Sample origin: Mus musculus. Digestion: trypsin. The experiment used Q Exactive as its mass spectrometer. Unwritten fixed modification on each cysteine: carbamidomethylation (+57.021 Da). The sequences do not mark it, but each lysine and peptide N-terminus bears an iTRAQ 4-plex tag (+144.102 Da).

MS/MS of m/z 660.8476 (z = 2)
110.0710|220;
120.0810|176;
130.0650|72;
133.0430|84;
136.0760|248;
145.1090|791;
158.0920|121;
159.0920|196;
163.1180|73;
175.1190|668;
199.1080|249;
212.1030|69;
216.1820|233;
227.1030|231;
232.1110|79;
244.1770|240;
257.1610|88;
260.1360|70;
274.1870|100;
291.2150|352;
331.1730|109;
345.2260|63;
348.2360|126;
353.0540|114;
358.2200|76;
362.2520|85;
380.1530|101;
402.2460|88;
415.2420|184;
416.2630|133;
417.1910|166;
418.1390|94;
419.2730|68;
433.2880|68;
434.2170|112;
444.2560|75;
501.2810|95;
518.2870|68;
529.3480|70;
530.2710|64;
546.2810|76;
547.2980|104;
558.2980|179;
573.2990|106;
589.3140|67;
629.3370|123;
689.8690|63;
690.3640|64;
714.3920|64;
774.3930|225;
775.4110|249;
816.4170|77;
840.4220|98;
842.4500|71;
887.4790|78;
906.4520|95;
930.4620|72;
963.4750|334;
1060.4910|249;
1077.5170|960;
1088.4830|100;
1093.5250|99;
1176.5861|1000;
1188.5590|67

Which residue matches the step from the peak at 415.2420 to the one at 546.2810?
For a gap of 131.0390, the match is methionine (M), with residue mass 131.0405.

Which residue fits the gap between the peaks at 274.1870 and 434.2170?
A gap of 160.0300 fits cysteine (C) with carbamidomethylation, residue mass 160.0306.

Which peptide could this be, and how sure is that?
VNGMDILCVR, probability 99%

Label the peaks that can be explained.
imm(C(cam)): 133.0430
cleaved tag: 145.1090
y1-17: 158.0920
y1: 175.1190
a1: 216.1820
b1: 244.1770
y2-17: 257.1610
y2: 274.1870
b2: 358.2200
b3: 415.2420
y3-17: 417.1910
int(NGMD): 418.1390
y3: 434.2170
a4: 518.2870
y4-17: 530.2710
b4: 546.2810
y4: 547.2980
b6: 774.3930
y6: 775.4110
b7: 887.4790
y7: 906.4520
y8: 963.4750
y9-17: 1060.4910
y9: 1077.5170

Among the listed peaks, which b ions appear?
b1, b2, b3, b4, b6 and b7.

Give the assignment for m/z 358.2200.
m/z 358.2200 is assigned as b2, that is, the first 2 residues (VN), charge 1+.

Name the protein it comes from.
Pyruvate dehydrogenase E1 component subunit alpha, testis-specific form, mitochondrial (Pdha2, P35487), residues 255 to 264.